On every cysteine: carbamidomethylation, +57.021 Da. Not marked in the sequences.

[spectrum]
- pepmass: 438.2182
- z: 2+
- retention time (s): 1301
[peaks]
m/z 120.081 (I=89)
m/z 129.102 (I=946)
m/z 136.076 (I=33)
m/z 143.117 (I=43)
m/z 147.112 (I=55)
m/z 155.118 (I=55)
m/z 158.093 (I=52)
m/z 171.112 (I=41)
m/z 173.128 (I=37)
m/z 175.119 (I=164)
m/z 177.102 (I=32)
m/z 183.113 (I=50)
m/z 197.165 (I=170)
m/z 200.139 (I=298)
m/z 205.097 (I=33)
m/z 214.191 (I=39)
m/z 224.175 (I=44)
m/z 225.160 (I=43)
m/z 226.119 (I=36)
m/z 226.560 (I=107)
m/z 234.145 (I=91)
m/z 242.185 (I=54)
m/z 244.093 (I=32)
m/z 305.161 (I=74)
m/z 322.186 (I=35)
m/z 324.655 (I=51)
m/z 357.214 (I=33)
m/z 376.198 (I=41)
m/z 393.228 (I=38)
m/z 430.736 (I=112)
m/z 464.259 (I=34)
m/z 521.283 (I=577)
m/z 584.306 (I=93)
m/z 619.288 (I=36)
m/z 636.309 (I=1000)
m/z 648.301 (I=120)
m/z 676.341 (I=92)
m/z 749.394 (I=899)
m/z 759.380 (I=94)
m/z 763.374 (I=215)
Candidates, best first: {"NIPQEM[Oxidation]K": 0.90}
Modifications: oxidation on M6 | Precursor error: -0.0 ppm | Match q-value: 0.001 | Taxon: Fervidobacterium pennivorans | Neutral mass: 874.422 Da | Order not fixed by the main ion series: N1-I2, P3-M6
Peaks accounted for: 129.102 -> y1-H2O | 147.112 -> y1 | 200.139 -> a2 | 324.655 -> y5(2+) | 584.306 -> y5-CH4SO | 648.301 -> y5

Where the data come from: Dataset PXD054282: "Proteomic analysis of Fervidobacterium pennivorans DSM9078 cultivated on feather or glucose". Origin (species): Fervidobacterium pennivorans DSM 9078. Sample details: strain: DSM 9078; genome: CP003260. The digesting enzyme was trypsin. Instrument = Orbitrap Exploris 480.